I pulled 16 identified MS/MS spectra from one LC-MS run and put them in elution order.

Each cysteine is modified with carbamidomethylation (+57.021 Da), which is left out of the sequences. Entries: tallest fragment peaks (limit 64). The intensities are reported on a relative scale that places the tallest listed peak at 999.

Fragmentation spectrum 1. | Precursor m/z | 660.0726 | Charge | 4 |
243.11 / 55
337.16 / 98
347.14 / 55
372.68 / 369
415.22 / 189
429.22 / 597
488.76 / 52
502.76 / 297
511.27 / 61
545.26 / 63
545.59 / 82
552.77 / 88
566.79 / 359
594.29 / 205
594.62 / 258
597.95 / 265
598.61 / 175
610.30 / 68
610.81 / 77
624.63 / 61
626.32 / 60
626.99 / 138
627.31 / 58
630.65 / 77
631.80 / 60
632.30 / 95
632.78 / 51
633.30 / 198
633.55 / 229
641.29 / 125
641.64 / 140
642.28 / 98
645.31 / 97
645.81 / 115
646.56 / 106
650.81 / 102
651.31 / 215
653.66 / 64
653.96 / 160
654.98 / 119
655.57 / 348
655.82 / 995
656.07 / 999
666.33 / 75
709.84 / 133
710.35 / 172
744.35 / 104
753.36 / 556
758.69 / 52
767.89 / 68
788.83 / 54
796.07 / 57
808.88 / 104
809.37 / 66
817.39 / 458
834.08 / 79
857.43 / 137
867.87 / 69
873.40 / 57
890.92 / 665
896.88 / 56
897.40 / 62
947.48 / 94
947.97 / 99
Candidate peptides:
  HNIHGNALFQSSNLGDHQKSYNR, probability 90%
Mods: none | Chemical formula: C112H169N39O36 | Matched intensity: 68% | Observed mass: 2636.261 Da
Fragment annotation:
656.07	precursor-NH3^4+i
655.82	precursor-NH3^4
890.92	y15^2
429.22	b8^2
753.36	y13^2
817.39	y14^2
372.68	b7^2
566.79	b10^2
655.57	precursor-H2O^4
502.76	b9^2
594.62	y15^3+i
594.29	y15^3
710.35	y12^2+i
857.43	b8
709.84	y12^2
645.81	b12-NH3^2+i
808.88	y14-NH3^2
744.35	b7
337.16	b6^2
645.31	b12-NH3^2
947.48	y16^2
545.59	y14^3+i
834.08	y22^3
610.81	b11^2+i
666.33	y11^2
610.30	b11^2
545.26	y14^3
796.07	y21^3
243.11	int. GNA

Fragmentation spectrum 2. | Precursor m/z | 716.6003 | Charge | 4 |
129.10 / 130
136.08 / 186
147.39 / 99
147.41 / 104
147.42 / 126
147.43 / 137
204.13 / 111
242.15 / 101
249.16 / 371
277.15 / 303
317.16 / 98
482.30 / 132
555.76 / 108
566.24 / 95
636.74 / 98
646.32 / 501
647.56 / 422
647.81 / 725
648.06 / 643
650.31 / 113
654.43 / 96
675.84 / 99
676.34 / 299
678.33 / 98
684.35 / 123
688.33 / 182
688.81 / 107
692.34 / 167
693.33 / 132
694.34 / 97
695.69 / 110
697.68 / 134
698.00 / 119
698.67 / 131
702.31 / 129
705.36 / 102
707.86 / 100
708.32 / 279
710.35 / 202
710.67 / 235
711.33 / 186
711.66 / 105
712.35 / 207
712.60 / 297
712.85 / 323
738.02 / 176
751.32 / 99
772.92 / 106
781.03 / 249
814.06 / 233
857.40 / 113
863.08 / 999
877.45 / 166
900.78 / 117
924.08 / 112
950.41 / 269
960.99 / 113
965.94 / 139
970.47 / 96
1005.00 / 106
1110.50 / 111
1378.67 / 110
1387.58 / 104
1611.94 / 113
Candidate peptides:
  YLFVEHQRTHNAEKPYVCNICGK, probability 90%
Mods: only the fixed ones | Chemical formula: C126H191N37O36S2 | Matched intensity: 47% | Observed mass: 2862.372 Da
Fragment annotation:
863.08	y21^3
647.81	b10-NH3^2
647.56	y21^4
249.16	a2
712.85	precursor-NH3^4+2i
277.15	b2
712.60	precursor-NH3^4+i
781.03	y19^3
814.06	y20^3
712.35	precursor-NH3^4
136.08	Imm-Y
711.33	y12-NH3^2
738.02	y18^3
692.34	y17^3
877.45	b14^2
129.10	y1-H2O
900.78	y22^3
204.13	y2
1110.50	y9
555.76	y9^2
675.84	y22^4
751.32	y6

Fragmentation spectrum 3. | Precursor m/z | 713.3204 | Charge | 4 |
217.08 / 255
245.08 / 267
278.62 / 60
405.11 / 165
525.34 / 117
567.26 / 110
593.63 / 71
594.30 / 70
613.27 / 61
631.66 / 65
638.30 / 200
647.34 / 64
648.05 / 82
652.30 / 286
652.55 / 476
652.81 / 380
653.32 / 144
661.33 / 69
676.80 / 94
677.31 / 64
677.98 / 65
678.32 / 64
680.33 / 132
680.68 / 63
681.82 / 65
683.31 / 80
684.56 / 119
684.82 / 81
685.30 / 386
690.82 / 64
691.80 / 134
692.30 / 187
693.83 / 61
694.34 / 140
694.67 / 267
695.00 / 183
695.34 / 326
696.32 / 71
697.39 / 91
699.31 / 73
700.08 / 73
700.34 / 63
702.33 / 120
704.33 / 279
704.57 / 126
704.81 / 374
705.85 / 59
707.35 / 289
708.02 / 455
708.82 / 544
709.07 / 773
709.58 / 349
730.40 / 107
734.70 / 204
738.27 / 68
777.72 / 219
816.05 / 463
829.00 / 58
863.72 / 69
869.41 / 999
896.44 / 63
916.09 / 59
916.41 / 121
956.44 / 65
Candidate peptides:
  DECDEYFLHEHAPYGGHRFITEK, probability 90%
Mods: only the fixed ones | Chemical formula: C127H176N34O40S | Matched intensity: 46% | Observed mass: 2849.252 Da
Fragment annotation:
869.41	y21^3
709.07	precursor-NH3^4
708.82	precursor-H2O^4
652.55	y21^4+i
816.05	y20^3
652.81	y21^4+2i
652.30	y21^4
245.08	b2
217.08	a2
777.72	y19^3
734.70	y18^3
405.11	b3
680.33	y17^3
684.56	y22^4
593.63	y15^3
738.27	b11^2

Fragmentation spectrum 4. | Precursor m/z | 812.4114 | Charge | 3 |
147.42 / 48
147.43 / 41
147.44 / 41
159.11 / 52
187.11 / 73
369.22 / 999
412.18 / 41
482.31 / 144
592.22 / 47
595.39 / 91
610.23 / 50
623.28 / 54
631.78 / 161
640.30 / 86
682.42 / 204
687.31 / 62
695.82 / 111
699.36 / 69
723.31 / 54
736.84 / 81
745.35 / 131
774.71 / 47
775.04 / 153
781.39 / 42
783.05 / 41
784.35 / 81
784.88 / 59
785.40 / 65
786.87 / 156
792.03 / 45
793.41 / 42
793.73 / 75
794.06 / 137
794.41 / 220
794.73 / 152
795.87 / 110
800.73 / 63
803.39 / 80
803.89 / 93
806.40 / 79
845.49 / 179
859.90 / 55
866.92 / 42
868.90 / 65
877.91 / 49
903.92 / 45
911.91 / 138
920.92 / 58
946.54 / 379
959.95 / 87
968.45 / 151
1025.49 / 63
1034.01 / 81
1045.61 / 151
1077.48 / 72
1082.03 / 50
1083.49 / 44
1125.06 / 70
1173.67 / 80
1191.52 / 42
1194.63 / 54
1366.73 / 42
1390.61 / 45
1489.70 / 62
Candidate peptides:
  SVSATDRDSGTNAQVTYSLLPPR, probability 99%
Mods: none | Chemical formula: C102H167N31O38 | Matched intensity: 62% | Observed mass: 2434.212 Da
Fragment annotation:
369.22	y3
946.54	y8
682.42	y6
845.49	y7
631.78	b13^2
786.87	b16-H2O^2
1045.61	y9
968.45	b19-H2O^2
482.31	y4
911.91	b18-H2O^2
745.35	b15^2
695.82	b14^2
795.87	b16^2
595.39	y5
1034.01	b20^2
1173.67	y10
806.40	precursor-H2O^3
187.11	b2
1077.48	b11
1125.06	y21^2
868.90	b17-NH3^2
1025.49	b20-NH3^2
1489.70	b15
687.31	b14-NH3^2
920.92	b18^2
159.11	a2
1390.61	b14
1191.52	b12

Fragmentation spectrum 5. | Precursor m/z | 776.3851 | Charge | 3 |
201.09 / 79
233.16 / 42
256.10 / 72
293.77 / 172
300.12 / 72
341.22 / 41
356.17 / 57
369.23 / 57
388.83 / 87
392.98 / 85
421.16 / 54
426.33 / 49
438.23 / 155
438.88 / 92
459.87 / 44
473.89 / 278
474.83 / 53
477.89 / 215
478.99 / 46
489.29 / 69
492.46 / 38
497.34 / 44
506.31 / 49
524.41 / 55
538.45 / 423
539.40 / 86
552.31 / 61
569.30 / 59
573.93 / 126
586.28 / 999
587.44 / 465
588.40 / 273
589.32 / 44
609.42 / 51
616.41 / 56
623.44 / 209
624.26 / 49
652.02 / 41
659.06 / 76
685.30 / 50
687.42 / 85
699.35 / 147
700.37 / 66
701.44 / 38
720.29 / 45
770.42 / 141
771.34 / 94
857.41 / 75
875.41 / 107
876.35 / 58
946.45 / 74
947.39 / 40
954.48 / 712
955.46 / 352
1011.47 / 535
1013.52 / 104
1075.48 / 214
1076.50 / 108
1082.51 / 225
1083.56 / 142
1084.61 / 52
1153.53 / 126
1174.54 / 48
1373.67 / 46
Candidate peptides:
  GRAAPYCVAEVAAGPSALPGPCR, probability 90%
Mods: only the fixed ones | Chemical formula: C99H159N31O30S2 | Matched intensity: 28% | Observed mass: 2326.133 Da
Fragment annotation:
586.28	y5
954.48	y9
1075.48	b10
699.35	y6
875.41	b8
857.41	b8-H2O
946.45	b9
1174.54	b11
1373.67	b14
720.29	int. PYCVAE

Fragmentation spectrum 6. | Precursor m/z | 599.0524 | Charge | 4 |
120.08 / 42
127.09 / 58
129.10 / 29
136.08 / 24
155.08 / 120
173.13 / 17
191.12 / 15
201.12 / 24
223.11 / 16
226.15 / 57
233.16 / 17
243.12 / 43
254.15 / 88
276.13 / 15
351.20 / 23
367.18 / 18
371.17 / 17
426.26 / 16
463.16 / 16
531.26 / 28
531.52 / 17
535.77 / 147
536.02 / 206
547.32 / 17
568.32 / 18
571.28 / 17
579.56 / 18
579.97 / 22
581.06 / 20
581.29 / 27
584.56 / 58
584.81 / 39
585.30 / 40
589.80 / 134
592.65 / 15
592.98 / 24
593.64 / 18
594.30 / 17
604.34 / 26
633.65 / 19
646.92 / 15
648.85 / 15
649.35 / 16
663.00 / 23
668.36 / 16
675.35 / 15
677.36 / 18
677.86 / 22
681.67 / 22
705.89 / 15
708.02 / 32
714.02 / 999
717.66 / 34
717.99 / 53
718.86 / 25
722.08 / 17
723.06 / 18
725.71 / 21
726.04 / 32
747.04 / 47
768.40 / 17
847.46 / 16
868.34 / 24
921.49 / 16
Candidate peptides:
  GPVPGSPEHVGEDLTRALGDYAR, probability 90%
Mods: none | Chemical formula: C103H161N31O35 | Matched intensity: 61% | Observed mass: 2392.180 Da
Fragment annotation:
714.02	y20^3
536.02	y20^4+i
535.77	y20^4
155.08	b2
254.15	b3
127.09	a2
226.15	a3
747.04	y21^3
718.86	y13^2
136.08	Imm-Y
351.20	b4
681.67	y19^3
633.65	y17^3
568.32	y10^2
768.40	y14^2
921.49	y8

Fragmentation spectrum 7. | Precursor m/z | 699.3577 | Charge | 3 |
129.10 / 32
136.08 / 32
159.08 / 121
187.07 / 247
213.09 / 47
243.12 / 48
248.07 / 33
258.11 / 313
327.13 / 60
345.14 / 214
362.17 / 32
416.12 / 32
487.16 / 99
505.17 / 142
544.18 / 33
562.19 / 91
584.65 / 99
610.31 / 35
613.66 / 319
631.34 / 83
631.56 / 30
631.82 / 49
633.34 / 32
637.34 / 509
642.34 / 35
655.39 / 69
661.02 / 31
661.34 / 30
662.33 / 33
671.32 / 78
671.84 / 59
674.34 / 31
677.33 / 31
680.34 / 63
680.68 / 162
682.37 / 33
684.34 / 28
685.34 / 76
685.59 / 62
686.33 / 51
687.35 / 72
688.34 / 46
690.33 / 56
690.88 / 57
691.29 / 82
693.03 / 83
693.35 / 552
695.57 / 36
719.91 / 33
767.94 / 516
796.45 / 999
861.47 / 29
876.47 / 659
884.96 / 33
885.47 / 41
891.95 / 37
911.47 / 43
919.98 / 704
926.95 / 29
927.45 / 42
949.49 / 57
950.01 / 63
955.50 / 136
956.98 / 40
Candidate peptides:
  DAASCGPGAAVAAVERGAAGLPK, probability 90%
Mods: only the fixed ones | Chemical formula: C87H146N28O30S | Matched intensity: 74% | Observed mass: 2095.051 Da
Fragment annotation:
796.45	y18^2
919.98	y20^2
876.47	y19^2
693.35	precursor-H2O^3
767.94	y17^2
637.34	y21^3
613.66	y20^3
258.11	b3
187.07	b2
345.14	b4
505.17	b5
955.50	y21^2
159.08	a2
487.16	b5-H2O
562.19	b6
655.39	y14^2
327.13	b4-H2O
911.47	y20-NH3^2
927.45	b21^2+i
248.07	int. SC
544.18	b6-H2O
129.10	y1-H2O
661.02	y22^3
926.95	b21^2

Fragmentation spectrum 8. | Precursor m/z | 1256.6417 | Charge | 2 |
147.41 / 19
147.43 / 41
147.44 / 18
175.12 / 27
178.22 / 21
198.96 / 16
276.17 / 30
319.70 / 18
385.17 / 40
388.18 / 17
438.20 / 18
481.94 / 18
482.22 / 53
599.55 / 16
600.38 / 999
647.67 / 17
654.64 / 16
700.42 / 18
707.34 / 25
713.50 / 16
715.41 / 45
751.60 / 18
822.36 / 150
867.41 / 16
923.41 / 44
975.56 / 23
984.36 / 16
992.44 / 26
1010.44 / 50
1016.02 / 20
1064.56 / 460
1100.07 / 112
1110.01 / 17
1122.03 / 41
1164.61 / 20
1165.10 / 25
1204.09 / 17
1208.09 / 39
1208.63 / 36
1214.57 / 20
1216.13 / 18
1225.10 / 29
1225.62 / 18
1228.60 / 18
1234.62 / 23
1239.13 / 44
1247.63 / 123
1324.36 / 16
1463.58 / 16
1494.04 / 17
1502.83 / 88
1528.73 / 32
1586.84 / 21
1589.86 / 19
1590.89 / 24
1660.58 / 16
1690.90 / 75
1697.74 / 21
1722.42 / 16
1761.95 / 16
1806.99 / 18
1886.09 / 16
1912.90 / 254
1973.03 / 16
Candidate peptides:
  PSEAPPQDTSPGPIYFLDPKVTR, probability 99%
Mods: none | Chemical formula: C114H174N28O36 | Matched intensity: 75% | Observed mass: 2511.269 Da
Fragment annotation:
600.38	y5
1064.56	y19^2
1912.90	b18
822.36	b8
1247.63	precursor-H2O^2
1100.07	y20^2
1502.83	y13
1690.90	y15
482.22	b5
1010.44	b10
715.41	y6
923.41	b9
385.17	b4
276.17	y2
175.12	y1
992.44	b10-H2O
707.34	b7
975.56	y8
1016.02	y18^2
1589.86	y14
438.20	int. PPQD

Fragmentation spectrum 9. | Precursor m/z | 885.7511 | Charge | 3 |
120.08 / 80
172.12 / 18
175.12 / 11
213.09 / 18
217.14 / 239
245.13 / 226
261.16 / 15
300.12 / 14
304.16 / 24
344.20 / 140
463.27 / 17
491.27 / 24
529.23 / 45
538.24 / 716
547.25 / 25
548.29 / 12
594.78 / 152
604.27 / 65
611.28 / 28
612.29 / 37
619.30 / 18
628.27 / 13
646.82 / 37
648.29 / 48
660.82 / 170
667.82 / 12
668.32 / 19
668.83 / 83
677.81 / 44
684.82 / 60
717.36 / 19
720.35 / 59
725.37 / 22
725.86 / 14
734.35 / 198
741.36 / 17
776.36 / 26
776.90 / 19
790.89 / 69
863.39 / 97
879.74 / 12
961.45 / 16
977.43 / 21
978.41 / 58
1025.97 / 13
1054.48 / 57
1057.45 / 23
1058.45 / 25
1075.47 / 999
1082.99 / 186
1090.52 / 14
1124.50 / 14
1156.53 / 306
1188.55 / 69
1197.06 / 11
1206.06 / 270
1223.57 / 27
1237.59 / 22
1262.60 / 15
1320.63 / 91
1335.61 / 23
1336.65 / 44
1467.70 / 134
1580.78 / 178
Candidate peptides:
  MIVFGGEDRSDLFLPDSQTNEER, probability 99%
Mods: none | Chemical formula: C113H175N31O41S | Matched intensity: 88% | Observed mass: 2654.231 Da
Fragment annotation:
1075.47	y9
538.24	y9^2
1156.53	y20^2
1206.06	y21^2
217.14	a2
245.13	b2
734.35	b7
1082.99	y19^2
1580.78	b14
660.82	b12^2
594.78	y10^2
344.20	b3
1467.70	b13
863.39	y7
1320.63	b12
120.08	Imm-F
1188.55	y10
790.89	b14^2
604.27	b11^2
978.41	y8
1054.48	y18^2
648.29	y5
529.23	y4-H2O
776.36	y6
1058.45	y9-NH3
547.25	y4
491.27	b4
304.16	y2
1335.61	y11
1057.45	y9-H2O
668.32	y11^2
213.09	int. PD
463.27	a4
961.45	y16^2
261.16	int. LF
1262.60	y22^2
300.12	int. PDS
1025.97	y17^2
548.29	b5
879.74	precursor-H2O^3
1197.06	y21-H2O^2
175.12	y1

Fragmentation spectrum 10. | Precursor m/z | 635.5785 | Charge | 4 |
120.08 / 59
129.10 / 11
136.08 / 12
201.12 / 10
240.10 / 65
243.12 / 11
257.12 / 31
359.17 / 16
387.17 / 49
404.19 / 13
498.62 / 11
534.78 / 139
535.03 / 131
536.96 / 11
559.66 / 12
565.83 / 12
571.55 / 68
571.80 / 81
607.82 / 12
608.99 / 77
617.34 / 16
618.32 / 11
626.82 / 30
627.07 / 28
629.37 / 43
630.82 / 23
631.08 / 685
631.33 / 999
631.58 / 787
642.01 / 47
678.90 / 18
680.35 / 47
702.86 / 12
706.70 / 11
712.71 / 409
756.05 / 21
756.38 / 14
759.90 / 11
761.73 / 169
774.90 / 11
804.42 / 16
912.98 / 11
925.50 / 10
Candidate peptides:
  QQFPDVSEDHVSALLGLRGDLSR, probability 90%
Mods: none | Chemical formula: C109H175N33O37 | Matched intensity: 93% | Observed mass: 2538.285 Da
Fragment annotation:
631.33	precursor-NH3^4
631.58	precursor-NH3^4+i
631.08	precursor-H2O^4
712.71	y20^3
761.73	y21^3
534.78	y20^4
535.03	y20^4+i
571.80	y21^4+i
608.99	y17^3
571.55	y21^4
240.10	b2-NH3
120.08	Imm-F
387.17	b3-NH3
680.35	y19^3
642.01	y18^3
629.37	y12^2
257.12	b2
678.90	y13^2
804.42	y22^3
404.19	b3
912.98	y17^2
498.62	y14^3
536.96	y15^3
201.12	int. LS

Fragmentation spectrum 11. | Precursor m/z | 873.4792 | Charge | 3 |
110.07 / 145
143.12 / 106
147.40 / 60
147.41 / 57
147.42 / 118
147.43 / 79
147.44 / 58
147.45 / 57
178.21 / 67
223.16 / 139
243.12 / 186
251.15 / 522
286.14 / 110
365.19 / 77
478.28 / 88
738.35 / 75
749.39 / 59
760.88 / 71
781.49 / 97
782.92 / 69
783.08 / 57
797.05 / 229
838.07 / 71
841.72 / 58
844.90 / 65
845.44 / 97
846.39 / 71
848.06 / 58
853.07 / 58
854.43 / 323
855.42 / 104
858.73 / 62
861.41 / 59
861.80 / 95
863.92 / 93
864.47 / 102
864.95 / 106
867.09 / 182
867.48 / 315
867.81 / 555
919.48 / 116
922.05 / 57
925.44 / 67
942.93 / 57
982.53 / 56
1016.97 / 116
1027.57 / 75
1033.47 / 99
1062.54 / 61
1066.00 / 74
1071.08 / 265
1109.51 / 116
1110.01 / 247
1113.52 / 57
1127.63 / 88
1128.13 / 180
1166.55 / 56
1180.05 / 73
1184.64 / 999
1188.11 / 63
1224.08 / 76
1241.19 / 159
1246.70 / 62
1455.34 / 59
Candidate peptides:
  HLNISSNNTLSRNLCLPISLVPR, probability 90%
Mods: only the fixed ones | Chemical formula: C112H192N36O34S | Matched intensity: 49% | Observed mass: 2617.416 Da
Fragment annotation:
1184.64	y21^2
867.81	precursor-NH3^3
251.15	b2
854.43	b15-NH3^2
867.48	precursor-H2O^3
1071.08	y19^2
1241.19	y22^2
110.07	Imm-H
223.16	a2
919.48	b16^2
781.49	y7
478.28	b4
1127.63	y20^2
365.19	b3
1027.57	y18^2
782.92	b14^2

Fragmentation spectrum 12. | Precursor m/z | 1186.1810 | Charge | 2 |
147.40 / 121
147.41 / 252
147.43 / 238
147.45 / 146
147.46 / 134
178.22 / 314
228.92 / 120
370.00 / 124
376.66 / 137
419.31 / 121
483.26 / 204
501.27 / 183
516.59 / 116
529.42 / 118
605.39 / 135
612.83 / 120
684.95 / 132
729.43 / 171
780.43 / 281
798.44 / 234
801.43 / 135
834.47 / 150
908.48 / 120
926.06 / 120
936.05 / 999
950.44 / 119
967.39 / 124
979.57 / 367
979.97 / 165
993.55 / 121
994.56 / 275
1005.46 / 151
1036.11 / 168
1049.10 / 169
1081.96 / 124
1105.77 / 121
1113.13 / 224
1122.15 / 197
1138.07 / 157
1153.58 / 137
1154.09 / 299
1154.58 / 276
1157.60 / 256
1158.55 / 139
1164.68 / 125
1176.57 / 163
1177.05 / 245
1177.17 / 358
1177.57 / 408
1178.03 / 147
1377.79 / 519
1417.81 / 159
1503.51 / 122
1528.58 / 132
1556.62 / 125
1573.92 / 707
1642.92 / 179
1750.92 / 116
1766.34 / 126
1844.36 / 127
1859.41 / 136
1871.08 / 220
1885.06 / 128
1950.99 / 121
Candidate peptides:
  AGTALSPSLPVPGLRPQPPFLQK, probability 90%
Mods: none | Chemical formula: C110H179N29O29 | Matched intensity: 44% | Observed mass: 2370.347 Da
Fragment annotation:
936.05	y17^2
1573.92	y14
1377.79	y12
979.57	y18^2
1177.17	precursor-H2O^2
780.43	b9-H2O
994.56	b11
798.44	b9
1113.13	b22^2
1871.08	y17
483.26	b6-H2O
1122.15	y21^2
501.27	b6
1642.92	b17
729.43	y6
1049.10	b21^2
1036.11	y19^2
1417.81	b15

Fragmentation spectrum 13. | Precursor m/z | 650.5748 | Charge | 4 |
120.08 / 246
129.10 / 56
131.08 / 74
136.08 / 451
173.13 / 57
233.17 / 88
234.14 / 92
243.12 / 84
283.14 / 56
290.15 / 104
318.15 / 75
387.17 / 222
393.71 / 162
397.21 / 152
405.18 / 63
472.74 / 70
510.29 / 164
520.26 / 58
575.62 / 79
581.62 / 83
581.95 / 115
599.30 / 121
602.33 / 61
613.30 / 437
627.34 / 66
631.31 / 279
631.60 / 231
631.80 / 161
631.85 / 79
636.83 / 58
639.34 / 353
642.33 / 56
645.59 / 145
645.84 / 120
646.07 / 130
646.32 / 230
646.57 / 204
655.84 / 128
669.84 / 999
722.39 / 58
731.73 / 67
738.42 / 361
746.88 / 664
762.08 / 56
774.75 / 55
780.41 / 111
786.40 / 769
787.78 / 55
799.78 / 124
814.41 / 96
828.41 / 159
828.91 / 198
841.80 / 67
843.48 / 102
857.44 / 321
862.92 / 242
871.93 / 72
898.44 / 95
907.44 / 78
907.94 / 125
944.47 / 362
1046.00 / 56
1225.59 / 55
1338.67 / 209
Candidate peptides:
  ATFFHHQGLWIPGYSAFELYSK, probability 99%
Mods: none | Chemical formula: C127H171N29O31 | Matched intensity: 71% | Observed mass: 2598.270 Da
Fragment annotation:
669.84	b11^2
786.40	y6
746.88	b13^2
136.08	Imm-Y
613.30	b10^2
944.47	y8
639.34	y5
857.44	y7
631.31	y11^2
120.08	Imm-F
862.92	b15-H2O^2
646.32	precursor-NH3^4
1338.67	b11
646.57	precursor-NH3^4+i
828.91	y14-NH3^2
510.29	y4
393.71	y6^2
828.41	b14^2
397.21	y3
646.07	precursor-H2O^4
907.94	b16^2+i
581.95	b15^3+i
898.44	b16-H2O^2
234.14	y2
581.62	b15^3
907.44	b16^2
318.15	int. PGY
871.93	b15^2
472.74	y8^2
405.18	int. PGYS
520.26	b9^2
129.10	y1-H2O
1225.59	b10

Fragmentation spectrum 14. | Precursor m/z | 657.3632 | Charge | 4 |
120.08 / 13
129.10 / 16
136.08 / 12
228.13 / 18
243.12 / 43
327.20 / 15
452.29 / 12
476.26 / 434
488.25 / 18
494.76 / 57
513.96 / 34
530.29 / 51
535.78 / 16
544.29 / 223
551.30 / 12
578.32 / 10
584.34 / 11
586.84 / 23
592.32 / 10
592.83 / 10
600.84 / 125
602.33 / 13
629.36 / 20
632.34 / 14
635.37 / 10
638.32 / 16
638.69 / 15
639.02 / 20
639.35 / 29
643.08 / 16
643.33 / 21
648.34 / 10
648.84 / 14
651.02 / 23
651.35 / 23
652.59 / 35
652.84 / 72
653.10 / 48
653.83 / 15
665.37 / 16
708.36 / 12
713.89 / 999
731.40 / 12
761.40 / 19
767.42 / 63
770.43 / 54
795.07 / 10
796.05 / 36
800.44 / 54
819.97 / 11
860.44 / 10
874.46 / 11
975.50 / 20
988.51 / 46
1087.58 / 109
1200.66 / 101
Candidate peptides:
  GGLVEKFQEVIPQLLPVHCVAHR, probability 90%
Mods: only the fixed ones | Chemical formula: C119H192N34O31S | Matched intensity: 78% | Observed mass: 2625.424 Da
Fragment annotation:
713.89	y12^2
476.26	y12^3
544.29	b10^2
600.84	b11^2
1087.58	b10
1200.66	b11
767.42	y19^3
494.76	b9^2
770.43	y13^2
800.44	y20^3
988.51	b9
513.96	y13^3
975.50	y8
228.13	b3
488.25	y8^2
665.37	y11^2
535.78	b10-NH3^2
327.20	b4
120.08	Imm-F
452.29	int. IPQL
819.97	y14^2
584.34	b6
592.32	b11-NH3^2

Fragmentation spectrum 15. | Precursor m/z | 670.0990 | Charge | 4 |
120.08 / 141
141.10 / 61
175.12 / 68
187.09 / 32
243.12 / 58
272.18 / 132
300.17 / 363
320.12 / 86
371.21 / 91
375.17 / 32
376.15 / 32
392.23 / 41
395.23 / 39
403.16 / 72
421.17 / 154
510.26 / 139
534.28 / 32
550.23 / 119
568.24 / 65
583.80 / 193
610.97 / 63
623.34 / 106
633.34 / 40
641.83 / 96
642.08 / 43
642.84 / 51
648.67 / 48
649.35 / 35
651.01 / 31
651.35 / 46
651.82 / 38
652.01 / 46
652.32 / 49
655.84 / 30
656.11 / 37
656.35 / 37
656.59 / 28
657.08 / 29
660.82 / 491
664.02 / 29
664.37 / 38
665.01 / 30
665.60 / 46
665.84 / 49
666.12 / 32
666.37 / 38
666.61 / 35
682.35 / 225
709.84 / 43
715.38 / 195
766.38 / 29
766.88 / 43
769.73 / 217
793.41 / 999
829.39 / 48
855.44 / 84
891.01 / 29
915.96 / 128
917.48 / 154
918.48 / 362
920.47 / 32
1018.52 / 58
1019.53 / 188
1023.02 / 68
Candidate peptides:
  LWAYVTIGELLDAHFQARDTTTR, probability 99%
Mods: none | Chemical formula: C121H185N33O36 | Matched intensity: 51% | Observed mass: 2676.367 Da
Fragment annotation:
793.41	y21^3
300.17	b2
682.35	y18^3
769.73	y20^3
715.38	y19^3
120.08	Imm-F
272.18	a2
915.96	y16^2
641.83	y22^4
371.21	b3
855.44	y22^3
175.12	y1
1023.02	y18^2
610.97	y16^3
652.32	y11^2
665.84	precursor-NH3^4
648.67	y17^3
665.60	precursor-H2O^4
766.88	y13^2+i
709.84	y12^2
642.08	y22^4+i
633.34	b5
534.28	b4
920.47	b16-H2O^2
766.38	y13^2

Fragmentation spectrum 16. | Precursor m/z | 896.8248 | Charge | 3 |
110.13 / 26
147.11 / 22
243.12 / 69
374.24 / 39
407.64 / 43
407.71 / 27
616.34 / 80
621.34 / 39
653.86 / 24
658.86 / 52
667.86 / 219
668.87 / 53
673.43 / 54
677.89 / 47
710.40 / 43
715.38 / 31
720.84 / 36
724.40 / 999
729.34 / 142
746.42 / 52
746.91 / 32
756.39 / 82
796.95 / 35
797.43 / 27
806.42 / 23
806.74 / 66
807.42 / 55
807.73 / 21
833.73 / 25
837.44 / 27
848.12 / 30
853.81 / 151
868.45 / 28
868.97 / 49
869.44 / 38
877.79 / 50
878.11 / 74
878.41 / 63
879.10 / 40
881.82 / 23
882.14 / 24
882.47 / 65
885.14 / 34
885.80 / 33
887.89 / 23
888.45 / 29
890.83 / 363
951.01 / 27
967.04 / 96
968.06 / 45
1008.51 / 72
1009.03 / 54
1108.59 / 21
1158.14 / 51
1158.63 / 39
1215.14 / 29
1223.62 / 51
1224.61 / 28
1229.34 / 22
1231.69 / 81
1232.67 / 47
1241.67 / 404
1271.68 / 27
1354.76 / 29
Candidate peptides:
  ELRLEDNLLTHLPENLDSLVNLK, probability 99%
Mods: none | Chemical formula: C118H198N32O39 | Matched intensity: 63% | Observed mass: 2687.453 Da
Fragment annotation:
724.40	b12^2
1241.67	y11
890.83	precursor-H2O^3
667.86	b11^2
853.81	y22^3
967.04	y17^2
756.39	b6
1008.51	b17^2
673.43	y6
668.87	y12-H2O^2
658.86	b11-H2O^2
746.42	y13^2
677.89	y12^2
621.34	y11^2
374.24	y3
796.95	y14^2
715.38	b12-H2O^2
1354.76	y12
1215.14	b21^2
837.44	b14^2
1271.68	b22^2
951.01	b16^2
147.11	y1
1108.59	b19^2

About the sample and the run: Fragmentation technique: HCD. Material: synthetic peptides.